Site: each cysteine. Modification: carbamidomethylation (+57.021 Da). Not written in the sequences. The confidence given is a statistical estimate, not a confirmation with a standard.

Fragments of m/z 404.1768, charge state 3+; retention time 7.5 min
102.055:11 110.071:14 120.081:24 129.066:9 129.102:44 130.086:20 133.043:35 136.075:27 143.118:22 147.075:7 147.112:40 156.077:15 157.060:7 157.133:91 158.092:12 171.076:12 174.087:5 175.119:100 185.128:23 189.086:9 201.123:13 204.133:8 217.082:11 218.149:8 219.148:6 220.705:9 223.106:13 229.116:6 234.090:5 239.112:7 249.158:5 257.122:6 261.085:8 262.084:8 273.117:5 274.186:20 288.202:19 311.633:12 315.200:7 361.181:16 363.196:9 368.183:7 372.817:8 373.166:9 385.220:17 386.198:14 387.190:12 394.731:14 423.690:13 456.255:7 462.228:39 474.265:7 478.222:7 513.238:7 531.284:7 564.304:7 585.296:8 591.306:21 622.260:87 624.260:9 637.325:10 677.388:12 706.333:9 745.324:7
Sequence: NSYTCEATHK
Confidence: high
Mods: only the fixed ones; Molecular formula: C49H75N15O19S; Theoretical neutral mass: 1209.5084 Da; Cleavages seen: 6 of 9; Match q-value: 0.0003; Neutral mass: 1209.509 Da; Residues whose order the peaks leave open: N1-Y3, T8-H9
Explained peaks: [(147.112, "y1"), (385.220, "y3"), (456.255, "y4"), (585.296, "y5"), (745.324, "y6"), (373.166, "y6²⁺"), (423.690, "y7²⁺"), (129.102, "y1-H2O"), (130.086, "y1-NH3"), (174.087, "a2"), (102.055, "imm E"), (110.071, "imm H"), (133.043, "imm C(cam)"), (136.075, "imm Y")]

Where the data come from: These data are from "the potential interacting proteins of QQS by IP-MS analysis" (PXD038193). This one is from Arabidopsis thaliana. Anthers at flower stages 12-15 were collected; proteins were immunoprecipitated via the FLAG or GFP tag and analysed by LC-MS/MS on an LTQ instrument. The sample: material: anthers; time: flower stage 12-15; genotype: wild type; extract: anti-FLAG immunoprecipitation. Peptides were produced with trypsin as the protease. Instrument = LTQ; fragmentation = HCD.